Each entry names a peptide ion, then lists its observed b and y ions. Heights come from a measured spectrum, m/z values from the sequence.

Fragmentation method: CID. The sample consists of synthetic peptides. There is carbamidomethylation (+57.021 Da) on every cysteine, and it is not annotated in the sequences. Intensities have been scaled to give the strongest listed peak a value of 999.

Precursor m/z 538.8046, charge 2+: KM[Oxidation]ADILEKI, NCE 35
260.197	250	y2
276.138	31	b2
288.147	2	b5++
308.207	4	y5++
344.689	5	b6++
347.175	16	b3
389.239	96	y3
401.239	4	y7++
409.210	10	b7++
462.202	188	b4
473.257	68	b8++
474.757	27	y8++
502.324	88	y4
575.286	125	b5
615.408	229	y5
688.370	374	b6
730.435	41	y6
801.472	177	y7
817.412	999	b7
945.507	107	b8
948.507	343	y8

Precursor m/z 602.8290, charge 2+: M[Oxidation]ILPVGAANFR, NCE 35
175.119	1	y1
261.127	137	b2
318.167	1	y6++
322.187	9	y2
367.701	2	y7++
374.211	619	b3
416.227	42	y8++
436.230	17	y3
471.264	6	b4
472.769	77	y9++
507.267	44	y4
529.311	1	y10++
570.332	93	b5
578.305	17	y5
627.353	9	b6
635.326	105	y6
698.391	32	b7
734.394	21	y7
769.428	15	b8
831.447	999	y8
883.471	7	b9
944.531	147	y9
1030.539	6	b10
1057.615	2	y10

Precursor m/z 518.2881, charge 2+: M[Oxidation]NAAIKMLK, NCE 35
147.113	29	y1
260.170	256	y4++
260.197	256	y2
262.086	497	b2
323.173	55	b6++
333.123	430	b3
352.230	29	y6++
387.749	117	y7++
391.237	413	y3
404.160	266	b4
444.770	98	y8++
445.235	74	b8++
632.416	404	y5
645.339	116	b6
703.453	999	y6
774.491	635	y7
776.379	310	b7
888.534	322	y8
889.463	753	b8

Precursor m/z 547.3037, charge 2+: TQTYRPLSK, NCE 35
230.114	164	b2
234.145	61	y2
331.161	40	b3
347.229	17	y3
374.193	7	b6++
382.227	14	y6++
430.735	30	b7++
432.751	183	y7++
444.282	212	y4
474.251	54	b8++
494.225	32	b4
496.780	166	y8++
600.383	110	y5
650.326	215	b5
747.378	14	b6
763.446	302	y6
860.462	158	b7
864.494	999	y7
947.495	158	b8
992.552	7	y8

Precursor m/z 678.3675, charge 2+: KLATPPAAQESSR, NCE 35
242.186	18	b2
262.151	3	y2
304.692	1	b6++
313.223	19	b3
339.164	2	y6++
340.211	1	b7++
349.183	27	y3
374.683	1	y7++
375.729	2	b8++
414.271	140	b4
423.209	19	y8++
471.736	203	y9++
478.226	13	y4
504.280	3	b10++
511.324	12	b5
522.259	21	y10++
557.778	1	y11++
591.312	3	b12++
606.284	19	y5
608.377	2	b6
614.320	18	y12++
748.358	22	y7
750.451	11	b8
845.411	105	y8
878.509	5	b9
942.464	999	y9
1007.552	24	b10
1043.512	129	y10
1094.584	3	b11
1114.549	200	y11
1181.616	5	b12
1227.633	68	y12